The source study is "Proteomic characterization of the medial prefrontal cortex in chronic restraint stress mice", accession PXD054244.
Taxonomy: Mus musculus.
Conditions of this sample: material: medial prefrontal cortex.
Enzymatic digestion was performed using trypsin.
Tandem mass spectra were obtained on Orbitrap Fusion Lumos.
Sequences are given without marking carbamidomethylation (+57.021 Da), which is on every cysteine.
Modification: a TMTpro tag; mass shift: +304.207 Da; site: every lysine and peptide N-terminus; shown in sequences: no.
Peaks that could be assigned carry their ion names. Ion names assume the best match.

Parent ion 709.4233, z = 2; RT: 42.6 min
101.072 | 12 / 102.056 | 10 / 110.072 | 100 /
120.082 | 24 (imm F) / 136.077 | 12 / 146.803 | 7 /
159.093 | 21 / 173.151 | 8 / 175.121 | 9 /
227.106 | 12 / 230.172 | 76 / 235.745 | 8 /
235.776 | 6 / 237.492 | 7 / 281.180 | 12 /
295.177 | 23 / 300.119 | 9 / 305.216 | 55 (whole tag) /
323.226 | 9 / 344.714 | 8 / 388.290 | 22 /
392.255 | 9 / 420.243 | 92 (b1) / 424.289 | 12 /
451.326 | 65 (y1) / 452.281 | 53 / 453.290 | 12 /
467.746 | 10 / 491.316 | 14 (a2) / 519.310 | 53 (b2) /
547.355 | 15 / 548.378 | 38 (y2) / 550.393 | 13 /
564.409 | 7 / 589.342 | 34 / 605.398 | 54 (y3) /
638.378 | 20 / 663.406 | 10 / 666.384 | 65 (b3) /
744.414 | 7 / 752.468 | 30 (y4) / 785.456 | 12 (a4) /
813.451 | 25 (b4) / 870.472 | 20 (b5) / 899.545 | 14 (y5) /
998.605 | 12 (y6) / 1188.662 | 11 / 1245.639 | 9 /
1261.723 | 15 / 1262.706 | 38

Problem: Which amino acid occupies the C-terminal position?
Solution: Residue: lysine (K).

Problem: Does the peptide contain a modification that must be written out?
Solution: Nope.

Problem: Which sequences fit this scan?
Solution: DVFFGPK (confidence 0.99)

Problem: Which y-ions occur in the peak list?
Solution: y1, y2, y3, y4, y5 and y6.